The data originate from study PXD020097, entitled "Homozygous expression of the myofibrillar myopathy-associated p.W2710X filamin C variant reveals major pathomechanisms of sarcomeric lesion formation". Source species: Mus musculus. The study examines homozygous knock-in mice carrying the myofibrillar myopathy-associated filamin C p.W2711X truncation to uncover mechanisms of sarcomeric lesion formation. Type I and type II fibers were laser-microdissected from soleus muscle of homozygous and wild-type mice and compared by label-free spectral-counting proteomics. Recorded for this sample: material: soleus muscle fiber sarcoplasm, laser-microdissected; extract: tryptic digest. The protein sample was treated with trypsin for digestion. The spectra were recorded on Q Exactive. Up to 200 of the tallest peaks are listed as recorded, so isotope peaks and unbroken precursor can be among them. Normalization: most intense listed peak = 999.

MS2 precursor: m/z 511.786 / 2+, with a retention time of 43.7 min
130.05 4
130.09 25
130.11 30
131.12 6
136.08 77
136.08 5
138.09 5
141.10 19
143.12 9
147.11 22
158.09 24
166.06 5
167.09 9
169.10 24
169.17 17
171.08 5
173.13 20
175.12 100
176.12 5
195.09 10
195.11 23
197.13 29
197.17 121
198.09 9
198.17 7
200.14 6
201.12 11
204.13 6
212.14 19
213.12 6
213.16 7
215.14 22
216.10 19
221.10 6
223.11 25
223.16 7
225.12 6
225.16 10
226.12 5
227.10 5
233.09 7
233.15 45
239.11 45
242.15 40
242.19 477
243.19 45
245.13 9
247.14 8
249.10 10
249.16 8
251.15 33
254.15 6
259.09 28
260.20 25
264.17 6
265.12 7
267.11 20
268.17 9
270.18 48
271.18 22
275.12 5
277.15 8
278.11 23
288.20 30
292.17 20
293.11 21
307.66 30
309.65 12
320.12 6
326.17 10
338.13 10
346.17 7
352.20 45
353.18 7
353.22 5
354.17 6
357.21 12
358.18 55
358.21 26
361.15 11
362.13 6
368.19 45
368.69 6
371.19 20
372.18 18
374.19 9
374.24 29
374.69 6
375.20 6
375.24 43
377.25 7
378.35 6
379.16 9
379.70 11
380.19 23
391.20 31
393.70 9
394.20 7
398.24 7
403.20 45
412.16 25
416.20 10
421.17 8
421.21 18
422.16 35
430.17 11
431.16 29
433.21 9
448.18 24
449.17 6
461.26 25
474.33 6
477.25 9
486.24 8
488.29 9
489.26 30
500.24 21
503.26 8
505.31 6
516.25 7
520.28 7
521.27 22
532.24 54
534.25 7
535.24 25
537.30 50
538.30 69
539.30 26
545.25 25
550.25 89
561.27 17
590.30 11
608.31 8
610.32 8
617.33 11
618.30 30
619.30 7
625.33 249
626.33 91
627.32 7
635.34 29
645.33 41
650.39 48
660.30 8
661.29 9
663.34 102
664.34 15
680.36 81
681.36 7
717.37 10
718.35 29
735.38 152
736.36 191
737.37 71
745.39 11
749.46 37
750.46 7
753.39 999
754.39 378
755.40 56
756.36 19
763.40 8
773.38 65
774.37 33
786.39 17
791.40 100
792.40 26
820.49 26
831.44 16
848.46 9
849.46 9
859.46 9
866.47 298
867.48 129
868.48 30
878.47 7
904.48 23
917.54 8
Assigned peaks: 175.12 y1 | 288.20 y2 | 375.24 y3 | 538.30 y4 | 625.33 y5 | 753.39 y6 | 866.47 y7 | 270.18 b2 | 398.24 b3 | 848.46 b7 | 158.09 y1-NH3 | 271.18 y2-NH3 | 358.21 y3-NH3 | 521.27 y4-NH3 | 608.31 y5-NH3 | 736.36 y6-NH3 | 368.19 y6-H2O++ | 242.19 a2 | 173.13 int SI-CO | 198.09 int QS-H2O | 201.12 int SI | 216.10 int QS | 242.15 int IQ | 320.12 int SYS-H2O | 338.13 int SYS | 361.15 int QSY-H2O | 379.16 int QSY | 136.08 Y immonium | 176.12 y1 M+1 | 243.19 a2 M+1 | 368.69 y6-H2O++ M+1 | 539.30 y4 M+1 | 626.33 y5 M+1 | 737.37 y6-NH3 M+1 | 754.39 y6 M+1 | 755.40 y6 M+2 | 849.46 b7 M+1 | 867.48 y7 M+1 | 868.48 y7 M+2
Candidate sequences:
- (cam)-VIQSYSIR, probability 0.90
Modifications: carbamidomethylation on the N-terminus; Molecular formula: C45H75N13O14; Calculated mass: 1021.5556 Da; Share of listed intensity explained: 57%; Backbone bonds with an ion: 7 of 7; From protein: Alpha-actinin-2 (Actn2, Q9JI91); Position in protein: 585-592; Species: Mus musculus; Observed mass: 1021.557 Da